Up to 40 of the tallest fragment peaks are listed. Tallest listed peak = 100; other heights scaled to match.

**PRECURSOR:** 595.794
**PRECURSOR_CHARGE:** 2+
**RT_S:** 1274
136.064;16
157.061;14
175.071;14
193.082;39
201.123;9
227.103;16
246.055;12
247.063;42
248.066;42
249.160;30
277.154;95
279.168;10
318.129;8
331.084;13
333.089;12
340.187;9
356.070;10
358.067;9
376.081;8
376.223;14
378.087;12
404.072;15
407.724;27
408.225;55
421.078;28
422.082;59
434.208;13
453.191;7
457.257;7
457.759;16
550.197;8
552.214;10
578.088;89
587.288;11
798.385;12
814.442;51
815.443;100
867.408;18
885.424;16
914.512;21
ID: PEILTDESLSS
P(correct): 90%
Next best: -
Mods: none; Elemental formula: C50H83N11O22; Theoretical neutral mass: 1189.5714 Da; Cleavages seen: 5 of 10; Neutral mass: 1189.573 Da
What each peak is: 175.07: y2-18, 193.08: y2, 227.10: b2, 340.19: b3, 798.39: b7, 867.41: b8-18, 885.42: b8

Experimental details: organism=Homo sapiens. Conditions of this sample: strain: A375; material: melanoma cells; extract: MHC class I immunopeptides (mild acid elution); method: Orbitrap Astral, data dependent acquisition. The peptides under study were measured in the absence of a protease digestion step. Fragmentation method: HCD.